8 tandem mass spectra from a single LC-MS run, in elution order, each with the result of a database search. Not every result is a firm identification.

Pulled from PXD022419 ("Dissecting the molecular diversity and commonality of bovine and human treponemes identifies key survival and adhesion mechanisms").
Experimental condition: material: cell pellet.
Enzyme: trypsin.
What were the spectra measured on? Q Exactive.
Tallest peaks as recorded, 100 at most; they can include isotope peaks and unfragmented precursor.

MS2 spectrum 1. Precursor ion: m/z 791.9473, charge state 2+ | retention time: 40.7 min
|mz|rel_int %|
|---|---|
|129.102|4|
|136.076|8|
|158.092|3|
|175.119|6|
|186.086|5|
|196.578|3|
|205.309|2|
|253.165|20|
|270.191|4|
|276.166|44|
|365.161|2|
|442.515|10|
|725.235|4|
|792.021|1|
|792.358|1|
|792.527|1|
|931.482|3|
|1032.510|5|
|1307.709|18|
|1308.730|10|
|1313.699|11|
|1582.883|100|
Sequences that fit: {"IRPTLAPGSVVTDTR": 0.90}
Monoisotopic mass: 1581.8839 Da | Share of listed intensity explained: 72% | From protein: Butyryl-CoA:acetate CoA-transferase (HMPREF9195_00256, A0AA87TFH0)
Labelled peaks:
ion	m/z
precursor	1582.883
y2	276.166
b2-NH3	253.165
y13	1313.699
y1	175.119
b2	270.191
y9	931.482
y1-NH3	158.092

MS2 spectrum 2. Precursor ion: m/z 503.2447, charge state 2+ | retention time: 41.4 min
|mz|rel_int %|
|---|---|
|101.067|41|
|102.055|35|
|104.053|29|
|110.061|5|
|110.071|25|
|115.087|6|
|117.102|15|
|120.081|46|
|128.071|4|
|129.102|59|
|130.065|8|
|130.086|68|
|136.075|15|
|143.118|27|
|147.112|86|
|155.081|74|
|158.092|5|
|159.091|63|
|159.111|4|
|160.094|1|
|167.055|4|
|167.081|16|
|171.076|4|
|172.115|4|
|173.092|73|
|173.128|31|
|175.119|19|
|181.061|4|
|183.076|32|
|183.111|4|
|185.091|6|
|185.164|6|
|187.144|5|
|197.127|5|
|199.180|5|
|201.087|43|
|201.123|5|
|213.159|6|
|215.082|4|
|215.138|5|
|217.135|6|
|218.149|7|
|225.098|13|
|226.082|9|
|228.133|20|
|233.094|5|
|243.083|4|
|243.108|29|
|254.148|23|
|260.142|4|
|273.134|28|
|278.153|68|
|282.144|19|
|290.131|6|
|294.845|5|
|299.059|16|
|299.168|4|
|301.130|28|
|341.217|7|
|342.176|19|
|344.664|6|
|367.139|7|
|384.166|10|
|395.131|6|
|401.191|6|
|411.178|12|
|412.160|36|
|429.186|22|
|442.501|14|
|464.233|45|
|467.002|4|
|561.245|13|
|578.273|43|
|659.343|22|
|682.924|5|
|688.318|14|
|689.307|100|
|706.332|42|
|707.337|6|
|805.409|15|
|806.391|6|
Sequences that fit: {"EAVQNWMK": 0.99}
Monoisotopic mass: 1004.4750 Da | Share of listed intensity explained: 60% | From protein: cysteine-S-conjugate beta-lyase (HMPREF9195_01017, A0AA87TF61)
Labelled peaks:
ion	m/z
y5-NH3	689.307
y1	147.112
a2	173.092
y1-NH3	130.086
y2	278.153
Imm-W	159.091
y1-H2O	129.102
y3	464.233
y4	578.273
b2	201.087
y5	706.332
a1	102.055
b2-H2O	183.076
internal QN	243.108
Imm-M	104.053
internal NW	301.130
internal NW-CO	273.134
internal QNW	429.186
internal VQ	228.133
internal VQN	342.176
b3-H2O	282.144
y6	805.409
y4-NH3	561.245
y5 iso1	707.337
y2-H2O	260.142
internal AVQ	299.168
Imm-W iso1	160.094

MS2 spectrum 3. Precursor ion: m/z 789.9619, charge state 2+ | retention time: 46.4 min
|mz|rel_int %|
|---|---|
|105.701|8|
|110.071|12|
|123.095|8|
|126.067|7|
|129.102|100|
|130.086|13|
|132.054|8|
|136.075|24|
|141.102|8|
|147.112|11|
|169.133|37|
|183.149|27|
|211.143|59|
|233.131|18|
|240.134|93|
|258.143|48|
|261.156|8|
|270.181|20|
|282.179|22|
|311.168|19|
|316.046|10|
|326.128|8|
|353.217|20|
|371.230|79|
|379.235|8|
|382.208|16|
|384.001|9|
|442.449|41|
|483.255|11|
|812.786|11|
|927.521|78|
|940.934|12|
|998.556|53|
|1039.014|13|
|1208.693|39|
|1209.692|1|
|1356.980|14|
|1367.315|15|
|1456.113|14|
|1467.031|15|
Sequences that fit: {"EKLPLAPVNATLANK": 0.90}
Monoisotopic mass: 1577.9141 Da | Share of listed intensity explained: 69% | From protein: Polyribonucleotide nucleotidyltransferase (pnp, A0AA87NT67)
Labelled peaks:
ion	m/z
y1-H2O	129.102
b2-H2O	240.134
b3	371.230
y9	927.521
internal LP	211.143
y10	998.556
b2	258.143
y12	1208.693
internal LP-CO	183.149
internal PLA	282.179
b3-H2O	353.217
internal PVN	311.168
internal APVN	382.208
y1-NH3	130.086
y1	147.112
internal PVNAT	483.255
internal PLAP	379.235
y2	261.156
y12 iso1	1209.692

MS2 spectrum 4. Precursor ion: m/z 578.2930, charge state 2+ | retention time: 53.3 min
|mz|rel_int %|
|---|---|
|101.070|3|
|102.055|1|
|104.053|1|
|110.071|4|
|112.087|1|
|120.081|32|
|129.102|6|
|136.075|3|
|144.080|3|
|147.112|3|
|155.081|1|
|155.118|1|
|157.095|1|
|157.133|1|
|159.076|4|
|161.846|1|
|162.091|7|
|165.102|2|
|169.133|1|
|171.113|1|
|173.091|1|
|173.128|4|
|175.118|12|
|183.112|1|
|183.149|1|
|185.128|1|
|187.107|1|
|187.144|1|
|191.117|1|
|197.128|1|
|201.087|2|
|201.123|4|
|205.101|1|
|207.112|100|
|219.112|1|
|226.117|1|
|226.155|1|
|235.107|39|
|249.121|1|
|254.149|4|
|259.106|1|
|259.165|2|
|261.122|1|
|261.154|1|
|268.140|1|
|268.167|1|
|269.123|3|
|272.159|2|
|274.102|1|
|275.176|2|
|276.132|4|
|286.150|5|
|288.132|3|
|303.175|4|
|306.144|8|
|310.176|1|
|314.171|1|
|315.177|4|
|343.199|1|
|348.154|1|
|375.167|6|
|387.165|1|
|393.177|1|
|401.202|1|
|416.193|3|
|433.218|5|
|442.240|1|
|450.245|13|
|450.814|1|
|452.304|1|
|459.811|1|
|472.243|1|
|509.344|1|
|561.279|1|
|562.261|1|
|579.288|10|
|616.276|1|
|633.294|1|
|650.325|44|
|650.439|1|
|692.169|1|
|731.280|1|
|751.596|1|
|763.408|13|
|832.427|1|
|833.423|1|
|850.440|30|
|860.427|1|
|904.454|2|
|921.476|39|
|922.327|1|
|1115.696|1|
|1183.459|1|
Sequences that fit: {"SFASIAEFQR": 0.99}
Monoisotopic mass: 1154.5720 Da | Share of listed intensity explained: 83% | From protein: Methyl-accepting chemotaxis protein (HMPREF9195_00082, A0AA87NUZ2)
Labelled peaks:
ion	m/z
a2	207.112
y5	650.325
b2	235.107
y8	921.476
Imm-F	120.081
y7	850.440
y6	763.408
y3	450.245
y1	175.118
b3	306.144
b4-H2O	375.167
y2-NH3	286.150
y3-NH3	433.218
internal SI-CO	173.128
internal AS	159.076
internal SI	201.123
internal FQ	276.132
internal ASI-H2O	254.149
y2	303.175
Imm-Q	101.070
b3-H2O	288.132
internal ASI	272.159
internal AE	201.087
y8-NH3	904.454
y7-H2O	832.427
internal SIAE	401.202
internal FA	219.112
Imm-R-NH3	112.087
y4-H2O	561.279
b4	393.177
y5-NH3	633.294
internal IA-CO	157.133
internal IA	185.128
y4-NH3	562.261
internal FA-CO	191.117
internal SI-H2O	183.112
internal AEF	348.154
internal IAE	314.171
Imm-E	102.055
internal AE-CO	173.091
internal ASIA	343.199
y7-H2O iso1	833.423

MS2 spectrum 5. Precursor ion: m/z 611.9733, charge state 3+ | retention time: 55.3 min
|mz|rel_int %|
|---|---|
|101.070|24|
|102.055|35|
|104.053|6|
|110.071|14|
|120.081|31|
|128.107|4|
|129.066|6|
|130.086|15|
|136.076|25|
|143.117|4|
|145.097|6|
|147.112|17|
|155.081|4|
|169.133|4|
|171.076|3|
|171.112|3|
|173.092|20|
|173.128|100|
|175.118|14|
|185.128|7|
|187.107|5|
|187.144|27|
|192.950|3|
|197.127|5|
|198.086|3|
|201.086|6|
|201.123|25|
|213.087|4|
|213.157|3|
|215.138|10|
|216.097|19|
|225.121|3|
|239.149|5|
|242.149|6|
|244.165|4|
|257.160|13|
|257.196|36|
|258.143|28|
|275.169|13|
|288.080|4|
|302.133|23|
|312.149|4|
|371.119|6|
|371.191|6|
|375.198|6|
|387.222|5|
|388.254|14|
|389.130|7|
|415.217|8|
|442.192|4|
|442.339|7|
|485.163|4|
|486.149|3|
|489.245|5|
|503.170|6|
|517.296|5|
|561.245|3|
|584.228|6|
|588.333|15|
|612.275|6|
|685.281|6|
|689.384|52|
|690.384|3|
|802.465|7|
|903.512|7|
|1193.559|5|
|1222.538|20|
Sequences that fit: {"TVNTGDDVETITAEIQK": 0.99}
Monoisotopic mass: 1832.9004 Da | Share of listed intensity explained: 54% | From protein: Molybdopterin molybdenumtransferase (HMPREF9195_00630, A0AA87TFV8)
Labelled peaks:
ion	m/z
a2	173.128
y6	689.384
Imm-E	102.055
y2-NH3	258.143
b2	201.123
Imm-Q	101.070
internal TAE	302.133
y1	147.112
y5	588.333
y1-NH3	130.086
y3	388.254
y2-H2O	257.160
y2	275.169
internal ITAE	415.217
y8	903.512
y7	802.465
internal TGDD	389.130
b7-H2O	685.281
internal EIQ	371.191
internal TITA	387.222
y4	517.296
internal GDD	288.080
y6 iso1	690.384

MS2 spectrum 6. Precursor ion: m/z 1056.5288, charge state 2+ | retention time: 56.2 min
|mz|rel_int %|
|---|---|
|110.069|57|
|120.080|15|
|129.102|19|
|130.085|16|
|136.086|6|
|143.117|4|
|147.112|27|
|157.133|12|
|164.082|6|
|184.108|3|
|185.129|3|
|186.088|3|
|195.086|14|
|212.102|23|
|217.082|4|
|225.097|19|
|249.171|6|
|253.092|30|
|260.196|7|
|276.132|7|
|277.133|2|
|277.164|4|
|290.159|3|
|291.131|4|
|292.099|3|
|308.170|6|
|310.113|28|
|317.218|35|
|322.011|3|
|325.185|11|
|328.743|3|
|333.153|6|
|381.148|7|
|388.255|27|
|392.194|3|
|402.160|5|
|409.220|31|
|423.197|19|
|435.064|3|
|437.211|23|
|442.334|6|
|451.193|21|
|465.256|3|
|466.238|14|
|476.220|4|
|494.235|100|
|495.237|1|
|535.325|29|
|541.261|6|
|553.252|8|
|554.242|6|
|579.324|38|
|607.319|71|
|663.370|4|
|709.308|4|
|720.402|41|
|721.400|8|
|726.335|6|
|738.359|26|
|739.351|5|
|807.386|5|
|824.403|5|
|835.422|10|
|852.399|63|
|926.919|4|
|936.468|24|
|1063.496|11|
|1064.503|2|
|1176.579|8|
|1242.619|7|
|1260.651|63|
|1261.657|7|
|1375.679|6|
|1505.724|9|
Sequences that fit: {"AIDHGIMNPNITDGQFAGLK": 0.99}
Monoisotopic mass: 2111.0470 Da | Share of listed intensity explained: 88% | From protein: 5'-Nucleotidase C-terminal domain-containing protein (HMPREF9195_01411, A0AA87NRB0)
Labelled peaks:
ion	m/z
b5	494.235
b6	607.319
y12	1260.651
b8	852.399
Imm-H	110.069
y7	720.402
a6	579.324
y3	317.218
a4	409.220
internal DH	253.092
y5	535.325
internal DHG	310.113
y1	147.112
y4	388.255
b7	738.359
y9	936.468
b4	437.211
internal NP	212.102
y1-H2O	129.102
internal IDHG	423.197
internal DH-CO	225.097
y1-NH3	130.085
Imm-F	120.080
internal HG	195.086
a5	466.238
a2	157.133
internal PNI	325.185
b10	1063.496
y8	835.422
y14	1505.724
y7 iso1	721.400
b11	1176.579
internal QF	276.132
y2	260.196
y12 iso1	1261.657
internal GQF	333.153
internal PNITD	541.261
internal HGI	308.170
internal TDGQ	402.160
a8	824.403
y6	663.370
internal TD	217.082
b5-H2O	476.220
internal GQ	186.088
b2	185.129
internal NP-CO	184.108
b10 iso1	1064.503
internal QF iso1	277.133
b5 iso1	495.237

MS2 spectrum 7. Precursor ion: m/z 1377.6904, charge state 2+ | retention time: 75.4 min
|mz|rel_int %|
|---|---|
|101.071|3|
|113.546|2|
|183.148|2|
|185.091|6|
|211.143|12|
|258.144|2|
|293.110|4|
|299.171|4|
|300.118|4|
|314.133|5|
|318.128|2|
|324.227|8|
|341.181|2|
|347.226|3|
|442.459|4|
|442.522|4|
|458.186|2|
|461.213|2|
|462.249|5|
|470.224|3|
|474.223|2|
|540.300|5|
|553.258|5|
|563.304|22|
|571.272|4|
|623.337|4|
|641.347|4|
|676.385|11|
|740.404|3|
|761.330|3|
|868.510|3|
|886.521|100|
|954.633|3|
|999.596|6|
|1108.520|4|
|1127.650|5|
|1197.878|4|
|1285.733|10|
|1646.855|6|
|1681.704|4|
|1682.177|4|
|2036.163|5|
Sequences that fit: {"TTESGLQYEVMTEGTGAIPLITDTVK": 0.90}
Monoisotopic mass: 2753.3681 Da | Share of listed intensity explained: 81% | From protein: Peptidyl-prolyl cis-trans isomerase (HMPREF9195_00806, A0AA87TFA8)
Labelled peaks:
ion	m/z
y8	886.521
y5	563.304
internal IP	211.143
y6	676.385
y13	1285.733
internal IPL	324.227
y9	999.596
y16	1646.855
b2-H2O	185.091
y11	1127.650
internal PLITD	540.300
b3-H2O	314.133
y4	462.249
internal PLITDT	641.347
b6-H2O	571.272
b10	1108.520
internal YE	293.110
internal TES-H2O	300.118
internal GLQ	299.171
y8-H2O	868.510
Imm-Q	101.071
y3	347.226
b5-H2O	458.186
internal TES	318.128
internal IP-CO	183.148
internal SGL	258.144

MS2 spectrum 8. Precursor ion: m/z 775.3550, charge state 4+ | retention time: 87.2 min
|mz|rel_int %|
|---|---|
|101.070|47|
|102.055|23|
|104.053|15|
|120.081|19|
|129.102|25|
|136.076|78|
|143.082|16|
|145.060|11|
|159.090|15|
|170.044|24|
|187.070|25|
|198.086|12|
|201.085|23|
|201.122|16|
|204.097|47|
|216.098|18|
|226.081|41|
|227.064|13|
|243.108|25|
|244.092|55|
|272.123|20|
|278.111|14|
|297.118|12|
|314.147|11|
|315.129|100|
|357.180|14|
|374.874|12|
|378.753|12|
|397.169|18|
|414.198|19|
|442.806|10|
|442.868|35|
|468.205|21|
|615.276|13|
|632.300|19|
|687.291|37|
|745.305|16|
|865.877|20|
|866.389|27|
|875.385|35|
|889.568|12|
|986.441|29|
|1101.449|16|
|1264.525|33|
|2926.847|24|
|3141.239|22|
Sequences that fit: {"QDAVAFMEAVKEDAQDIAAEAAYNQSQNA": 0.60, "other": 0.40}
Labelled peaks:
ion	m/z
b3	315.129
Imm-Y	136.076
b2	244.092
a1	101.070
y2	204.097
b2-H2O	226.081
internal NQ	243.108
y2-NH3	187.070
Imm-E	102.055
internal EA	201.085
b5-NH3	468.205
b16-H2O++	865.877
internal AAE	272.123
b4	414.198
Imm-F	120.081
b6	632.300
a2	216.098
b4-NH3	397.169
internal AA	143.082
Imm-M	104.053
internal YN	278.111
b2-NH3	227.064
b6-NH3	615.276
b3-H2O	297.118
y3-H2O	314.147